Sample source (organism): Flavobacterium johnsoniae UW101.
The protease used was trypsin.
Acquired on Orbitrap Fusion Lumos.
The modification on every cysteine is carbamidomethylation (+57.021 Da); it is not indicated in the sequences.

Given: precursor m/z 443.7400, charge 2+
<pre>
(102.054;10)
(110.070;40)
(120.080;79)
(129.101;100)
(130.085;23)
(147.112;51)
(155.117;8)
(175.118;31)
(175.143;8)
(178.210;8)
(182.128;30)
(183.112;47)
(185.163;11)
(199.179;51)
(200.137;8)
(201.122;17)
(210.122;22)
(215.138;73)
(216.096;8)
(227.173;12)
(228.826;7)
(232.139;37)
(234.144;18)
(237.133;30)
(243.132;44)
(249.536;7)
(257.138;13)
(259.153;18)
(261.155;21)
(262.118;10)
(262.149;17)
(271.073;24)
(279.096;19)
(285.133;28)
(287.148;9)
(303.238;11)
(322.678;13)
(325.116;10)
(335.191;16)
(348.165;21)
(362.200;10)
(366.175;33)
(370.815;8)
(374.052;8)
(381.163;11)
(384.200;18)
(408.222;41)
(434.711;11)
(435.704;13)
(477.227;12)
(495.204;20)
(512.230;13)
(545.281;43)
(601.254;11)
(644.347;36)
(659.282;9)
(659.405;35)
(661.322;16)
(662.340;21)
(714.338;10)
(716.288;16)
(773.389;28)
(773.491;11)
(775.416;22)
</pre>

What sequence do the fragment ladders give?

Converting the precursor at m/z 443.7400 (2+) to neutral mass gives 885.465 Da.

y series, read from the C-terminus, starting from water plus a proton (19.018):
y1 147.112: +128.094 = K
y2 261.155: +114.043 = N
y3 408.222: +147.067 = F
y4 545.281: +137.059 = H
y5 644.347: +99.066 = V
y6 773.389: +129.042 = E
What is left from the last y ion to MH+: 113.08 = L/I

So the match is IEVHFNK, and its mass works out to 885.471 Da. The ladders do not distinguish L from I.

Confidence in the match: 99%
Fragment ions: 102.054 = imm. E, 110.070 = imm. H, 120.080 = imm. F, 129.101 = y1-H2O, 130.085 = y1-NH3, 147.112 = y1, 215.138 = a2, 243.132 = b2, 261.155 = y2, 322.678 = y5++, 348.165 = EVH-H2O internal, 366.175 = EVH internal, 384.200 = VHF internal, 408.222 = y3, 545.281 = y4, 644.347 = y5, 773.389 = y6